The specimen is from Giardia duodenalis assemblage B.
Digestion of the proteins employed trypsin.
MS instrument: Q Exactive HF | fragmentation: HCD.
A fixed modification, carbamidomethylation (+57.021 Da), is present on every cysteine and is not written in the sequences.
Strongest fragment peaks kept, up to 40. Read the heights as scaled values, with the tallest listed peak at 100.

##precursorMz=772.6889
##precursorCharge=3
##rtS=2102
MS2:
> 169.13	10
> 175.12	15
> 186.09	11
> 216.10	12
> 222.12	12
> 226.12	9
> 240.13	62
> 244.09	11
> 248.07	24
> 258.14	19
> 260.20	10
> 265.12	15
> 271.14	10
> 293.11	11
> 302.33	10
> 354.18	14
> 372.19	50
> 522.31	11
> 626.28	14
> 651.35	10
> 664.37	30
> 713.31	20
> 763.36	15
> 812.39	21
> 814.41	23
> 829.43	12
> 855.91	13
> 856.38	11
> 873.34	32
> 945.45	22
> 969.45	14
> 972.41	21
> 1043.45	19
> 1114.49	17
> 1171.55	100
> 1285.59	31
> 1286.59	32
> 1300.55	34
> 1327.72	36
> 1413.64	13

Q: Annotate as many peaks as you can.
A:
175.12	y1
248.07	b2
265.12	y4++
626.28	y5
713.31	y6
812.39	y15++
855.91	y16++
873.34	y7
972.41	y8
1043.45	y9
1114.49	y10
1300.55	y12
1413.64	y13

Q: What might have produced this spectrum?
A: SCSATVSPILGEAAVCSPCGHR 99%

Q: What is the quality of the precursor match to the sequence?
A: The m/z should be 772.6892 in theory, so the error is -0.3 ppm.